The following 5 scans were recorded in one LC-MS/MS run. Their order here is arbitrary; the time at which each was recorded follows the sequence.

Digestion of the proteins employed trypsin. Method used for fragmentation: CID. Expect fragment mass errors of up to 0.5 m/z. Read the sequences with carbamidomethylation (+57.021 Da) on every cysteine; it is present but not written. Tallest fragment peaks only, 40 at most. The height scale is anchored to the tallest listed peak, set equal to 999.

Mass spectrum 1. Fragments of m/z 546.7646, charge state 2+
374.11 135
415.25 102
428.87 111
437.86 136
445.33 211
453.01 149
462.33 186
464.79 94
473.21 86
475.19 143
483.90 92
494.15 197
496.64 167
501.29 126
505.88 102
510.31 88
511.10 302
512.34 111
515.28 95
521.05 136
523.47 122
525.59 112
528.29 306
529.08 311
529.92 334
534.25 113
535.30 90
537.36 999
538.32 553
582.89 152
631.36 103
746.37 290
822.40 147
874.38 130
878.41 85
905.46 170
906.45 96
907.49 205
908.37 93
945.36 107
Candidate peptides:
- FAQDWAAQR: secure, 99%
Annotation:
374.11 135 y3
415.25 102 unknown
428.87 111 unknown
437.86 136 y7 2+
445.33 211 y4
453.01 149 unknown
462.33 186 b4
464.79 94 unknown
473.21 86 y8 2+
475.19 143 unknown
483.90 92 unknown
494.15 197 unknown
496.64 167 unknown
501.29 126 unknown
505.88 102 unknown
510.31 88 unknown
511.10 302 unknown
512.34 111 unknown
515.28 95 unknown
521.05 136 unknown
523.47 122 unknown
525.59 112 unknown
528.29 306 unknown
529.08 311 unknown
529.92 334 unknown
534.25 113 unknown
535.30 90 unknown
537.36 999 precursor-H2O 2+
538.32 553 unknown
582.89 152 unknown
631.36 103 y5
746.37 290 y6
822.40 147 unknown
874.38 130 y7
878.41 85 unknown
905.46 170 unknown
906.45 96 unknown
907.49 205 unknown
908.37 93 unknown
945.36 107 y8
RT (min): 36.6

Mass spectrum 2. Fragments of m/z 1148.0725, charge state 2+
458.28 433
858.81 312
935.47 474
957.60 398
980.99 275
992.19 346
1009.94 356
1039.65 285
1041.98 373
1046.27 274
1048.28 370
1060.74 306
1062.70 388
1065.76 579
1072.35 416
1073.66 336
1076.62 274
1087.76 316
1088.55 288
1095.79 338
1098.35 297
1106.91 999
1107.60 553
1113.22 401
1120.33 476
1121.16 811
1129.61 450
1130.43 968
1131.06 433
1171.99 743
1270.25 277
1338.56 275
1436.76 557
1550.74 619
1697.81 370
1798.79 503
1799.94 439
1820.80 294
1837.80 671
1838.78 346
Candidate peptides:
- AQLLATFNSYNDQFSHPITK: secure, 99%
Annotation:
458.28 433 y4
858.81 312 unknown
935.47 474 y16 2+
957.60 398 y8
980.99 275 unknown
992.19 346 y17 2+
1009.94 356 unknown
1039.65 285 y18-H2O 2+
1041.98 373 unknown
1046.27 274 unknown
1048.28 370 unknown
1060.74 306 unknown
1062.70 388 unknown
1065.76 579 unknown
1072.35 416 unknown
1073.66 336 unknown
1076.62 274 unknown
1087.76 316 unknown
1088.55 288 unknown
1095.79 338 unknown
1098.35 297 unknown
1106.91 999 unknown
1107.60 553 unknown
1113.22 401 unknown
1120.33 476 unknown
1121.16 811 unknown
1129.61 450 unknown
1130.43 968 unknown
1131.06 433 unknown
1171.99 743 unknown
1270.25 277 unknown
1338.56 275 b12
1436.76 557 y12
1550.74 619 y13
1697.81 370 y14
1798.79 503 y15
1799.94 439 y15 isotope
1820.80 294 b16-NH3
1837.80 671 b16
1838.78 346 b16 isotope
RT (min): 61.5

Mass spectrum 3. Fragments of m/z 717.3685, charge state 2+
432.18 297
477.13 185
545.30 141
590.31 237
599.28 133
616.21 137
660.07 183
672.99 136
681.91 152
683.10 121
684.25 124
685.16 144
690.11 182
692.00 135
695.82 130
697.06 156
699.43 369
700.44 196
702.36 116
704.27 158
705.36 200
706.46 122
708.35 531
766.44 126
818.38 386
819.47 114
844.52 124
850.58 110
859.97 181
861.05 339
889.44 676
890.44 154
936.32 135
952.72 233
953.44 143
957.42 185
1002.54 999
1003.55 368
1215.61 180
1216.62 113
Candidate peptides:
- AM(+15.99)NVLADILQDSK: secure, 99%
Annotation:
432.18 297 b4
477.13 185 y4
545.30 141 b5
590.31 237 y5
599.28 133 b6-NH3
616.21 137 b6
660.07 183 unknown
672.99 136 unknown
681.91 152 y12 2+
683.10 121 unknown
684.25 124 unknown
685.16 144 unknown
690.11 182 unknown
692.00 135 unknown
695.82 130 unknown
697.06 156 unknown
699.43 369 unknown
700.44 196 unknown
702.36 116 unknown
704.27 158 unknown
705.36 200 unknown
706.46 122 unknown
708.35 531 precursor-H2O 2+
766.44 126 unknown
818.38 386 y7
819.47 114 y7 isotope
844.52 124 b8
850.58 110 unknown
859.97 181 unknown
861.05 339 unknown
889.44 676 y8
890.44 154 y8 isotope
936.32 135 unknown
952.72 233 unknown
953.44 143 unknown
957.42 185 b9
1002.54 999 y9
1003.55 368 y9 isotope
1215.61 180 y11
1216.62 113 y11 isotope
RT (min): 73.6

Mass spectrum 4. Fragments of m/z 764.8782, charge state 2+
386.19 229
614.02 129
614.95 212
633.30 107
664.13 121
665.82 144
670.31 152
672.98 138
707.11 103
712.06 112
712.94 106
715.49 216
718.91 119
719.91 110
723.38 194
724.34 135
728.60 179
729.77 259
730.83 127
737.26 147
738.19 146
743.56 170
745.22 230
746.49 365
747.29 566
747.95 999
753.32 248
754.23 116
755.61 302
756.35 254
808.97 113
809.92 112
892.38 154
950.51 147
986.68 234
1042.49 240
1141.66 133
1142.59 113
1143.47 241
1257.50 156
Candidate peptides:
- SVNSVGWEGQVNPR: secure, 99%
Annotation:
386.19 229 y3
614.02 129 unknown
614.95 212 y11 2+
633.30 107 unknown
664.13 121 unknown
665.82 144 unknown
670.31 152 y6
672.98 138 unknown
707.11 103 unknown
712.06 112 unknown
712.94 106 unknown
715.49 216 unknown
718.91 119 unknown
719.91 110 unknown
723.38 194 unknown
724.34 135 unknown
728.60 179 unknown
729.77 259 unknown
730.83 127 unknown
737.26 147 unknown
738.19 146 unknown
743.56 170 unknown
745.22 230 unknown
746.49 365 unknown
747.29 566 unknown
747.95 999 unknown
753.32 248 unknown
754.23 116 unknown
755.61 302 precursor-H2O 2+
756.35 254 unknown
808.97 113 unknown
809.92 112 unknown
892.38 154 unknown
950.51 147 unknown
986.68 234 unknown
1042.49 240 y9
1141.66 133 y10
1142.59 113 y10 isotope
1143.47 241 b11
1257.50 156 b12
RT (min): 41.9

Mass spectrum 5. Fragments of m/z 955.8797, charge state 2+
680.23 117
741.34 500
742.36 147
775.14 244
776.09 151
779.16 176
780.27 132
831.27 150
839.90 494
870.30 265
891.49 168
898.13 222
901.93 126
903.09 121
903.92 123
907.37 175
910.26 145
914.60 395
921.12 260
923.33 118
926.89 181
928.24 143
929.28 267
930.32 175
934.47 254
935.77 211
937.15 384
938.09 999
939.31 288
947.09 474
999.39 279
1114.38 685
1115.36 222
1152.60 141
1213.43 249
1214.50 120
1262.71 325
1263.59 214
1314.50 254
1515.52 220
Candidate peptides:
- TMYSNTVDEECFDSGR: secure, 99%
Annotation:
680.23 117 b6-H2O
741.34 500 y6
742.36 147 y6 isotope
775.14 244 unknown
776.09 151 unknown
779.16 176 unknown
780.27 132 unknown
831.27 150 unknown
839.90 494 y14 2+
870.30 265 y7
891.49 168 unknown
898.13 222 unknown
901.93 126 unknown
903.09 121 unknown
903.92 123 unknown
907.37 175 unknown
910.26 145 unknown
914.60 395 unknown
921.12 260 unknown
923.33 118 unknown
926.89 181 unknown
928.24 143 unknown
929.28 267 unknown
930.32 175 unknown
934.47 254 unknown
935.77 211 unknown
937.15 384 unknown
938.09 999 unknown
939.31 288 unknown
947.09 474 precursor-H2O 2+
999.39 279 y8
1114.38 685 y9
1115.36 222 y9 isotope
1152.60 141 unknown
1213.43 249 y10
1214.50 120 y10 isotope
1262.71 325 unknown
1263.59 214 unknown
1314.50 254 y11
1515.52 220 y13
RT (min): 46.6